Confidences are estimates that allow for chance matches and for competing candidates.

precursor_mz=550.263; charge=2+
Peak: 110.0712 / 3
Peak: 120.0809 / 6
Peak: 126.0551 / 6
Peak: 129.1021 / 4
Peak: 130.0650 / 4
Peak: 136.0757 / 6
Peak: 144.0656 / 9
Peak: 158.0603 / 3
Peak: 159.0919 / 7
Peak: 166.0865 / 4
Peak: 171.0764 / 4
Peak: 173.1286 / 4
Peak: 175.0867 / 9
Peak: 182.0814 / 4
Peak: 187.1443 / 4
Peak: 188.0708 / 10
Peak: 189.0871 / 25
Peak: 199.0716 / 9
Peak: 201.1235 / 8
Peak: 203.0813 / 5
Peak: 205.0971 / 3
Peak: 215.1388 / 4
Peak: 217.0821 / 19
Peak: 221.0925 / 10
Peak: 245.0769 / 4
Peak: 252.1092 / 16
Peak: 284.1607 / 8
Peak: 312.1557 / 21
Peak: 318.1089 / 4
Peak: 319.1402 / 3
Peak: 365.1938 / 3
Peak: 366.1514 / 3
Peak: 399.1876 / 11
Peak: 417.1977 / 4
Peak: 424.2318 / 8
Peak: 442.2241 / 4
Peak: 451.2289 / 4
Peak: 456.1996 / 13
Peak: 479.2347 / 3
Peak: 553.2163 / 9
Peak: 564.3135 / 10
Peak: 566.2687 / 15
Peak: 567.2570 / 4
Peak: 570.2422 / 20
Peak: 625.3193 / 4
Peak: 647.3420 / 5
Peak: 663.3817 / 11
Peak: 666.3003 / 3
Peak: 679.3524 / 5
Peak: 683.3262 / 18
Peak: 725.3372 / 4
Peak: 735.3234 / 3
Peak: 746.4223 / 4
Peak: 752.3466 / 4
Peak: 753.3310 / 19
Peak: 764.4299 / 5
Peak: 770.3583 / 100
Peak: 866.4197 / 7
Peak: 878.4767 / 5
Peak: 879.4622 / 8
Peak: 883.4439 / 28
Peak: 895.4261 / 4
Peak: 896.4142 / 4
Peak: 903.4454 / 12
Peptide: DTISINHNW
ID confidence: 99%
Monoisotopic mass: 1098.5094 Da
Intensity explained: 65%
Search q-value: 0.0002
Source protein: 2-oxoglutarate and iron-dependent oxygenase JMJD4 (JMJD4, Q9H9V9)
Taxon: Homo sapiens
Order not shown by the fragments: D1-T2
Explained peaks:
y6 770.3583
y7 883.4439
a2 189.0871
b3-H2O 312.1557
y4 570.2422
y6-NH3 753.3310
b2 217.0821
y5 683.3262
NH internal 252.1092
y3 456.1996
b4-H2O 399.1876
b2-H2O 199.0716
y4-NH3 553.2163
IS internal 201.1235
y7-NH3 866.4197
immonium W 159.0919
IS-CO internal 173.1286
b8 895.4261
TI internal 215.1388
y6-H2O 752.3466
y7(2+) 442.2241
b4 417.1977
TI-CO internal 187.1443
y5-NH3 666.3003
immonium H 110.0712
NHN internal 366.1514
y2 319.1402
INH internal 365.1938
y1 205.0971
INHN internal 479.2347

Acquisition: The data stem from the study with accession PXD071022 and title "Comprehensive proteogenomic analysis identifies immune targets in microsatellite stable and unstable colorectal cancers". Biological source: Homo sapiens. Experimental condition: material: primary tumor tissue (large intestine); clinical group: colorectal adenocarcinoma; extract: HLA class I peptides (W6/32 immunoprecipitation). Peptides analyzed as is, no protease digest. Note that the instrument was Orbitrap Ascend.